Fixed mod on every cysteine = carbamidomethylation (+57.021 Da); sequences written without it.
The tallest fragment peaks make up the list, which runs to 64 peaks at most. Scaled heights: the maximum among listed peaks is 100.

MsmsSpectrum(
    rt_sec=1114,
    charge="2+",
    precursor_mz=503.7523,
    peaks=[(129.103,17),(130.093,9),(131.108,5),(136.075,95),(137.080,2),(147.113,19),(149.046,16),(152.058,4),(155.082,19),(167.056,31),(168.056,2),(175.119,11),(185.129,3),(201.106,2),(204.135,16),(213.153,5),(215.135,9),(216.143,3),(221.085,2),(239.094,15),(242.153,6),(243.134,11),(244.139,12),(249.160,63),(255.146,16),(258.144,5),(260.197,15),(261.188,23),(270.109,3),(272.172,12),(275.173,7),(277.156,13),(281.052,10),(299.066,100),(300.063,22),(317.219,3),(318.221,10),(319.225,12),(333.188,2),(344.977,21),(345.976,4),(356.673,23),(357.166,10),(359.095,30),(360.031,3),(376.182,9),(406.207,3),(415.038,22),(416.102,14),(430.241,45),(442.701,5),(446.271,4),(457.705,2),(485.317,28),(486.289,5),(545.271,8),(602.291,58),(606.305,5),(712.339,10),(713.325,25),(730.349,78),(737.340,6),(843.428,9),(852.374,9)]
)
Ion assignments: 175.119 (y1+), 272.172 (y2+), 430.241 (y4+), 545.271 (y5+), 602.291 (y6+), 730.349 (y7+), 843.428 (y8+), 277.156 (b2+), 255.146 (y2-NH3+), 712.339 (y7-H2O+), 713.325 (y7-NH3+), 356.673 (y7-H2O++), 357.166 (y7-NH3++), 249.160 (a2+), 136.075 (Imm-Y), 137.080 (Imm-Y iso1)
Sequence: YLQGDASPR
Estimated confidence: 99%
Theoretical neutral mass: 1005.4880 Da; Bond coverage: 7 of 8; Protein match: tRNA threonylcarbamoyladenosine biosynthesis protein TsaE (BruAb1_2075, Q57AG0); Measured neutral mass: 1005.490 Da; Order taken from the database: A6-S7

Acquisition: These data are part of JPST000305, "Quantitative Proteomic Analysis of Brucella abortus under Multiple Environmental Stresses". The material is from Brucella abortus. Sample conditions: strain: 104-M; material: cells. Digestion protease: trypsin. Note that the instrument was Q Exactive.